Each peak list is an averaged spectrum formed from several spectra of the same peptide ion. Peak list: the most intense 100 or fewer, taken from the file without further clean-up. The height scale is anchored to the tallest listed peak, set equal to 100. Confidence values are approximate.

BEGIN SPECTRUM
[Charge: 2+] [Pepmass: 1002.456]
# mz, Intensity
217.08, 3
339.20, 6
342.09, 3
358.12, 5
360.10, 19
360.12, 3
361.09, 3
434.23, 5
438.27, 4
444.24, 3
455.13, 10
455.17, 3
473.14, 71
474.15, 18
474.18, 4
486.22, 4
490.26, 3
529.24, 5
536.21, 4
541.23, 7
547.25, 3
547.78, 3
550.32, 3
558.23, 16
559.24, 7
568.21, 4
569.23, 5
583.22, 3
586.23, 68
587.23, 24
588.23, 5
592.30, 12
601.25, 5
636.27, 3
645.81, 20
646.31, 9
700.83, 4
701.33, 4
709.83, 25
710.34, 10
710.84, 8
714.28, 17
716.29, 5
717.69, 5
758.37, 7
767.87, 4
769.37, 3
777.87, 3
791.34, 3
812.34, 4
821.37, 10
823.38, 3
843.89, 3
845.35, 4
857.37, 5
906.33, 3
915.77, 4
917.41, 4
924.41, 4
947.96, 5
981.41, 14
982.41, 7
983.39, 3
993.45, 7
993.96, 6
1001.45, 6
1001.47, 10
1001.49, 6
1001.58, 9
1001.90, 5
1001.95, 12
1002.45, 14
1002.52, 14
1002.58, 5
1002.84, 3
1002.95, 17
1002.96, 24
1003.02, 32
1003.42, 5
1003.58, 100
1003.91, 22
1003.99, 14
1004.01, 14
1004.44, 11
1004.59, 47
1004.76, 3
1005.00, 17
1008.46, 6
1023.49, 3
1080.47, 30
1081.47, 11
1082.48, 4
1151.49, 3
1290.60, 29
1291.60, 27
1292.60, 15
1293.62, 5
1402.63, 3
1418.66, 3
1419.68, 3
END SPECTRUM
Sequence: [Acetyl]-ADEDIQPIVC[Carbamidomethyl]DNGTGMVK (99%)
Cleavages seen: 9 of 17 | Protein: Actin-1 (ACT1, P02582) | Position in protein: 2-19
Interpreted peaks:
ion	m/z
internal-IQP	339.20
internal-DED-H2O	342.09
b3+	358.12
internal-DED	360.10
internal-DED M+1	361.09
y4+	434.23
internal-QPIV	438.27
b4-H2O+	455.13
b4+	473.14
b4+ M+1	474.15
internal-EDIQ	486.22
a5+	558.23
a5+ M+1	559.24
b5-H2O+	568.21
b5+	586.23
b5+ M+1	587.23
b5+ M+2	588.23
y6+	592.30
y12++	645.81
y12++ M+1	646.31
y13-H2O++	700.83
y13-H2O++ M+1	701.33
y13++	709.83
y13++ M+1	710.34
y13++ M+2	710.84
b6+	714.28
y8+	821.37
b8+	924.41
y9+	981.41
y9+ M+1	982.41
y9+ M+2	983.39
precursor-H2O++	993.45
precursor-H2O++ M+1	993.96
precursor++	1002.45
b9+	1023.49
y10+	1080.47
y10+ M+1	1081.47
y10+ M+2	1082.48
y12+	1290.60
y12+ M+1	1291.60
y12+ M+2	1292.60
y12+ M+3	1293.62
y13+	1418.66
y13+ M+1	1419.68

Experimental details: The sample was obtained from Zea mays. For these spectra the fragmentation method was CID.